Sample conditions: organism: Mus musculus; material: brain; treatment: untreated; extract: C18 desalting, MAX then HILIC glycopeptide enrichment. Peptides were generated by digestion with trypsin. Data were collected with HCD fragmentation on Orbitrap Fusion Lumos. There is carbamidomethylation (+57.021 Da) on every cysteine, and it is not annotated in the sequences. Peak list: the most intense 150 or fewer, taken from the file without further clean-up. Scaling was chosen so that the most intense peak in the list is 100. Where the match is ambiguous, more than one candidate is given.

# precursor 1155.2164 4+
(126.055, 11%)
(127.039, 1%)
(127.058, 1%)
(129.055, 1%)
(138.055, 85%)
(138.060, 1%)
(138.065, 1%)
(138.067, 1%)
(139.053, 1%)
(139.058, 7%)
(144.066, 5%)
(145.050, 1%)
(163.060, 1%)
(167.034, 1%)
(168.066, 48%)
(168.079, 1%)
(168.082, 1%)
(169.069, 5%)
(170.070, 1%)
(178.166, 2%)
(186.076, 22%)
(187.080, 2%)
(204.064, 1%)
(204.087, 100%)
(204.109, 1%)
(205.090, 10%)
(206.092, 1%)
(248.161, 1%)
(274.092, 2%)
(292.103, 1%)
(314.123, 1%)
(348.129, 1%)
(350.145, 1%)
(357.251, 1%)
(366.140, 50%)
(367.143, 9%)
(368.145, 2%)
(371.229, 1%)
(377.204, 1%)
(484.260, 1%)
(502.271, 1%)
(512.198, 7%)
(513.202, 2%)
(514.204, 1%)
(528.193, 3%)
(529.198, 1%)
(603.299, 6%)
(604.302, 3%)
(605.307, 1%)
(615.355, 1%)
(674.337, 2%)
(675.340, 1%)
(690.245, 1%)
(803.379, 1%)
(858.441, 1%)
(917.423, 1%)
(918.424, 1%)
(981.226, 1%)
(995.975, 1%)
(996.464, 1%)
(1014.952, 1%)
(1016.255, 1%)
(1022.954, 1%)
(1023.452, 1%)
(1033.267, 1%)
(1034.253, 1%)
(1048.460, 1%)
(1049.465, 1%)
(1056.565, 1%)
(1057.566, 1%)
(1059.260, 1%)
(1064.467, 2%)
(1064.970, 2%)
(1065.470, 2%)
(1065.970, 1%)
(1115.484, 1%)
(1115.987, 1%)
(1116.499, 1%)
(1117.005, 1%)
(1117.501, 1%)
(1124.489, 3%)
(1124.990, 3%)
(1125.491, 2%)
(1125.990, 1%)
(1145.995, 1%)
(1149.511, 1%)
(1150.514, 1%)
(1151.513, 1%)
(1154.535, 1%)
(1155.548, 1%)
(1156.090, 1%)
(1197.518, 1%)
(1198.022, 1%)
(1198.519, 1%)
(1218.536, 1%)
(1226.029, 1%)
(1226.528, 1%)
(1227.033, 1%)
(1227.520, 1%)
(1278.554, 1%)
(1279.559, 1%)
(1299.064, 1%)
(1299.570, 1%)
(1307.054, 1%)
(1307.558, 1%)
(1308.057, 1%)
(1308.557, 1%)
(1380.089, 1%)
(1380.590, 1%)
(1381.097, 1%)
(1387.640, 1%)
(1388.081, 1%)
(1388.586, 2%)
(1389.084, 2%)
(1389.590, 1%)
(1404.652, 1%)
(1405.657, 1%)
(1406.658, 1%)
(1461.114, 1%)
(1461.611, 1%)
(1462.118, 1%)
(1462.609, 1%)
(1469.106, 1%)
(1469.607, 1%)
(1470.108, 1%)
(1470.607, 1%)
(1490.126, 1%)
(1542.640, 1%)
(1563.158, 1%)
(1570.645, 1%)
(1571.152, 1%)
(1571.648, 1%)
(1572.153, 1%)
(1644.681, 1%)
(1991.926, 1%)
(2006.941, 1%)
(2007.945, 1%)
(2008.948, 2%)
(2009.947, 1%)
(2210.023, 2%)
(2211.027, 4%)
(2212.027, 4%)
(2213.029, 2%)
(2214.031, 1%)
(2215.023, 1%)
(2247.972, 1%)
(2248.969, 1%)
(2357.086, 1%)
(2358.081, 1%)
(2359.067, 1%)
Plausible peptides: no peptide assigned